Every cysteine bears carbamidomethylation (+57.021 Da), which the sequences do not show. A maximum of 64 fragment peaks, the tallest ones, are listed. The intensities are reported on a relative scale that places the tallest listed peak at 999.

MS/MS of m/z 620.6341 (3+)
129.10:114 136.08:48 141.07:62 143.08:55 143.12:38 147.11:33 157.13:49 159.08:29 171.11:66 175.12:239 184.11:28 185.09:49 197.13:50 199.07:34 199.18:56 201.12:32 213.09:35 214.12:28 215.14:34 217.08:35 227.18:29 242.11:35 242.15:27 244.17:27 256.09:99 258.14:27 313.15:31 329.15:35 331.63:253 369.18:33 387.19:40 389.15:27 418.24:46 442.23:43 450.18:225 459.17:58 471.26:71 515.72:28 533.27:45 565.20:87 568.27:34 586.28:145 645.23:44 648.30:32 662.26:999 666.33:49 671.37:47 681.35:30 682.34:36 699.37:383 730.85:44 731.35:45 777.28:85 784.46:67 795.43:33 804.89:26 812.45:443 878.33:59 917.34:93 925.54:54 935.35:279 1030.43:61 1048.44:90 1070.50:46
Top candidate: KENVDLIIGTDPDCDR
ID confidence: 99%
PTMs: only the fixed ones
Precursor mass error: +4.0 ppm
Backbone bonds with an ion: 12 of 15
Organism: Acetivibrio thermocellus
Measured neutral mass: 1858.880 Da
Peak identities:
175.12  y1
450.18  y3
565.20  y4
662.26  y5
331.63  y5++
777.28  y6
389.15  y6++
878.33  y7
935.35  y8
1048.44  y9
258.14  b2
471.26  b4
586.28  b5
699.37  b6
812.45  b7
925.54  b8
645.23  y5-NH3
917.34  y8-H2O
459.17  y8-H2O++
1030.43  y9-H2O
515.72  y9-H2O++
568.27  b5-H2O
681.35  b6-H2O
682.34  b6-NH3
671.37  a6
784.46  a7
141.07  GT-H2O internal
143.12  IG-CO internal
159.08  GT internal
171.11  IG internal
185.09  DP-CO internal
199.07  TD-H2O internal
199.18  LI-CO internal
213.09  DP internal
214.12  NV internal
217.08  TD internal
227.18  LI internal
329.15  NVD internal
387.19  IGTD internal
442.23  NVDL internal

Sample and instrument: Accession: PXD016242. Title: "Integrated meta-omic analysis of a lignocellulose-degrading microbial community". Recorded for this sample: organism: SEM1b microbial consortium (Ruminiclostridium thermocellum, Coprothermobacter proteolyticus, Methanothermobacter thermautotrophicus and others); material: cells from culture; medium: spruce cellulose medium; time: 23 h. Proteins were proteolysed with trypsin. For these measurements the instrument was Q Exactive and fragmentation was done by HCD.